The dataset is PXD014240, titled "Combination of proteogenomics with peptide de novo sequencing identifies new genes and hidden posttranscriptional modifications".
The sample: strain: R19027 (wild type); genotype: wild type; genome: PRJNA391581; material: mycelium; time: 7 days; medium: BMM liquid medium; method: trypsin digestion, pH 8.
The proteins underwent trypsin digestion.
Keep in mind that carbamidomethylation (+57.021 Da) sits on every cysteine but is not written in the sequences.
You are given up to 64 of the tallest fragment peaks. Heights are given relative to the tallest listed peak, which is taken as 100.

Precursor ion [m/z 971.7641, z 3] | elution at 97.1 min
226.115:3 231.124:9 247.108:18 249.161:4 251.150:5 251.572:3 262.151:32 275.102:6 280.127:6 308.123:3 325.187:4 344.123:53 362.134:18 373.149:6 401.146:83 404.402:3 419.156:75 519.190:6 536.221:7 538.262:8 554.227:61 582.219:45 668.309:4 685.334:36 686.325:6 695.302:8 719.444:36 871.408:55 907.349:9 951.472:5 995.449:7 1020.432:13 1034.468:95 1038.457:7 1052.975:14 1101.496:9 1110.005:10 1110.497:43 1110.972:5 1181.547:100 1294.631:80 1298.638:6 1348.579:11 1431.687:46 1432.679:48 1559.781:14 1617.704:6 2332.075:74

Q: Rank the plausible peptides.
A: [-17.0265]-QYSGYLDDEANDKHLFYWFFESR - 99%

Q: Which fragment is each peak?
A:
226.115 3 ?
231.124 9 ?
247.108 18 a(2)
249.161 4 ?
251.150 5 int HL
251.572 3 ?
262.151 32 y(2)
275.102 6 b(2)
280.127 6 ?
308.123 3 int YSG
325.187 4 ?
344.123 53 b(3)-H2O
362.134 18 b(3)
373.149 6 ?
401.146 83 b(4)-H2O
404.402 3 ?
419.156 75 b(4)
519.190 6 ?
536.221 7 ?
538.262 8 y(4)
554.227 61 a(5)
582.219 45 b(5)
668.309 4 y(5)-NH3
685.334 36 y(5)
686.325 6 ?
695.302 8 b(6)
719.444 36 ?
871.408 55 y(6)
907.349 9 b(8)-H2O
951.472 5 ?
995.449 7 ?
1020.432 13 ?
1034.468 95 y(7)
1038.457 7 ?
1052.975 14 ?
1101.496 9 y(17)-NH3++
1110.005 10 y(17)++
1110.497 43 ?
1110.972 5 ?
1181.547 100 y(8)
1294.631 80 y(9)
1298.638 6 ?
1348.579 11 ?
1431.687 46 y(10)
1432.679 48 y(10) M+1
1559.781 14 y(11)
1617.704 6 ?
2332.075 74 y(18)

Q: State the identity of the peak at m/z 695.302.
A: The m/z 695.302 peak is b(6), meaning the first 6 residues (QYSGYL), charge 1+.

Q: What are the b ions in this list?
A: b2, b3, b4, b5 and b6.

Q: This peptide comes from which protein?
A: Carboxypeptidase (SMACR_01911, A0A8S8ZX07), residues 151 to 173.

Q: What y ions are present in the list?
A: y2, y4, y5, y6, y7, y8, y9, y10, y11, y17 and y18.